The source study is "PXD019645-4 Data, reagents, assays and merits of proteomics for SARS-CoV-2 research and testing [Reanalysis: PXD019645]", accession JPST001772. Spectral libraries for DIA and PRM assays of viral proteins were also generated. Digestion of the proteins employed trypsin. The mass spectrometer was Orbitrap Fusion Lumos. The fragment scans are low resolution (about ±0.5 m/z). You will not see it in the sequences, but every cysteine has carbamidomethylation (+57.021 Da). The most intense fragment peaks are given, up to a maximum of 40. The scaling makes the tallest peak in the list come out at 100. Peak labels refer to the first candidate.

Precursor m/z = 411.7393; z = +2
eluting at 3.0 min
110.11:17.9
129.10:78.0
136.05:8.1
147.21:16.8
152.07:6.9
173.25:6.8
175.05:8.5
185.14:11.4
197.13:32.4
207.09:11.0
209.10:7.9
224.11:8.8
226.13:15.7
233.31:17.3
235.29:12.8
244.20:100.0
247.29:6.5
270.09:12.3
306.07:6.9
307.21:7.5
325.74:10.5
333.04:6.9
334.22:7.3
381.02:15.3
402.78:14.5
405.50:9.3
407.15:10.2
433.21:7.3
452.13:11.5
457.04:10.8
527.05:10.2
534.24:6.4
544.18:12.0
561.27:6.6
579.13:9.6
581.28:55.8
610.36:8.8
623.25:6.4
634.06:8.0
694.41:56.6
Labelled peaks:
  129.10 y1-H2O
  136.05 Y immonium
  147.21 y1
  224.11 b2-H2O
  226.13 y2-H2O
  244.20 y2
  402.78 precursor-H2O 2+
  407.15 y3
  561.27 b5-H2O
  579.13 b5
  581.28 y5
  694.41 y6
First choice: KLSSYPK, 0.99
Modifications: none
Theoretical neutral mass: 821.4647 Da
Intensity explained: 56%
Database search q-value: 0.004
Order not shown by the fragments: none